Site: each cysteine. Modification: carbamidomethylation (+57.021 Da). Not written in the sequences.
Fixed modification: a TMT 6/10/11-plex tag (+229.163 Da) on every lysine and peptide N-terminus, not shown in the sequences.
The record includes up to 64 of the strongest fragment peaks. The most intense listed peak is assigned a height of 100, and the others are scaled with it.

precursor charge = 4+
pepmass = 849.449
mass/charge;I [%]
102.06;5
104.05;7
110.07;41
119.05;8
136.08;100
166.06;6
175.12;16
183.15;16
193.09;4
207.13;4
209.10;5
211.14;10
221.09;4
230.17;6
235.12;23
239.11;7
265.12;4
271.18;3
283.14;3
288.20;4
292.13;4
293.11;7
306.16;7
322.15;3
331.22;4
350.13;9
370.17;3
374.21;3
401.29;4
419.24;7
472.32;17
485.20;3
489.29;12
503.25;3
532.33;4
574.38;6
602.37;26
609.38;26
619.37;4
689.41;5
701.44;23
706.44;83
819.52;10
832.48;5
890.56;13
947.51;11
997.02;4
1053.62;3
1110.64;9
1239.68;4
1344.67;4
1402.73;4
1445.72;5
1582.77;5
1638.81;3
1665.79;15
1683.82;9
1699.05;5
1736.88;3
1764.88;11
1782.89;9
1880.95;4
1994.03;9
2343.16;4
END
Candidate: TTGIVMDSGD[-18.0106]GVTHTVPIYEGYALPHAILR
Probability: 0.45
Lower-ranked matches: TTGIVMDS[-18.0106]GDGVTHTVPIYEGYALPHAILR (0.35); none of these (0.20)
The fragments leave the site open.
Observed mass: 3393.767 Da
Interpreted peaks for the first candidate: 102.06: immonium E | 104.05: immonium M | 110.07: immonium H | 136.08: immonium Y | 175.12: y1 | 183.15: internal-PI-CO | 209.10: internal-HA | 211.14: internal-PI | 221.09: internal-GY | 230.17: whole tag | 235.12: internal-PH | 239.11: internal-TH | 265.12: internal-YE-CO | 271.18: y2-NH3 | 288.20: y2 | 292.13: internal-GYA | 293.11: internal-YE | 306.16: internal-PHA | 331.22: b1 | 350.13: internal-YEG | 374.21: internal-PIY | 401.29: y3 | 419.24: internal-ALPH | 472.32: y4 | 489.29: b3 | 503.25: internal-PIYE | 532.33: internal-PHAIL | 574.38: a4 | 602.37: b4 | 609.38: y5 | 689.41: y6-NH3 | 701.44: b5 | 706.44: y6 | 819.52: y7 | 832.48: b6 | 890.56: y8 | 947.51: b7 | 997.02: b18^2+ | 1053.62: y9 | 1110.64: y10 | 1239.68: y11 | 1344.67: b12 | 1445.72: b13 | 1582.77: b14 | 1683.82: b15 | 1764.88: b16-H2O | 1782.89: b16

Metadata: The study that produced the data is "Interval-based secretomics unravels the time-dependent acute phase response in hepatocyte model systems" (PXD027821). Taxon: Homo sapiens. The sample: material: secretome (cell culture supernatant). Proteins were digested with trypsin. Measured on Q Exactive.